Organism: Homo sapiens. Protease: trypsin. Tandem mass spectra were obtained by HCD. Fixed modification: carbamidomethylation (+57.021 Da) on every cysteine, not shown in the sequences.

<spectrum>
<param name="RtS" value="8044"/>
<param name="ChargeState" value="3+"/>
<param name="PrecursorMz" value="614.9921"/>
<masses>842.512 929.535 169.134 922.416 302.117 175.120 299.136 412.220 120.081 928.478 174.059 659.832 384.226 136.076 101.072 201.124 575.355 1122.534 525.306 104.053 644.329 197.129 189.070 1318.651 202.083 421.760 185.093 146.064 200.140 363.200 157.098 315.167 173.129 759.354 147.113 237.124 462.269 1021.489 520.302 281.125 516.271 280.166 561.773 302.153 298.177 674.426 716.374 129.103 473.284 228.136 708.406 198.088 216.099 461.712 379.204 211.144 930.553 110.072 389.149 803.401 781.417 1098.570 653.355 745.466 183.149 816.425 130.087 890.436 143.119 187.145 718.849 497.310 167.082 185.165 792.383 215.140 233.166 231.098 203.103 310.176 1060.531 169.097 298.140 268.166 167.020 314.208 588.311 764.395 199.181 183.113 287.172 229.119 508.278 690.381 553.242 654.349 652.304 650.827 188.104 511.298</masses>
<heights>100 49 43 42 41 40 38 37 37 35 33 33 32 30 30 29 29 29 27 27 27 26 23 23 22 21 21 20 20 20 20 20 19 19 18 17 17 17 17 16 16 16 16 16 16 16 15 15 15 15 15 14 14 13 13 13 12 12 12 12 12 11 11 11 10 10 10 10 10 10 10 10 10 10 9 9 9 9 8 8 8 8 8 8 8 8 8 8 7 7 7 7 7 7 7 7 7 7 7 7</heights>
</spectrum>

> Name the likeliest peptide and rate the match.
PSNILPVTVYDQHGFR
Probability: 0.99

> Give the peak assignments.
imm Q	101.07
imm H	110.07
imm F	120.08
imm Y	136.08
a2	157.10
b2-H2O	167.08
y1	175.12
b2	185.09
internal PVT-H2O	280.17
b3-H2O	281.13
internal PVT	298.18
b3	299.14
internal SNI	315.17
y3	379.20
a4	384.23
b4	412.22
y7++	461.71
a5	497.31
b5-NH3	508.28
y4	516.27
b5	525.31
y9++	561.77
y5	644.33
y11-H2O++	650.83
y11++	659.83
y12++	716.37
y6	759.35
y13-NH3++	764.40
y7	922.42
y8	1021.49
y9	1122.53
y11	1318.65

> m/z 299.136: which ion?
The peak at m/z 299.136 comes from b3, that is, the first 3 residues (PSN), charge 1+.

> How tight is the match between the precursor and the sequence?
Theoretical m/z 614.9881; mass error +6.5 ppm.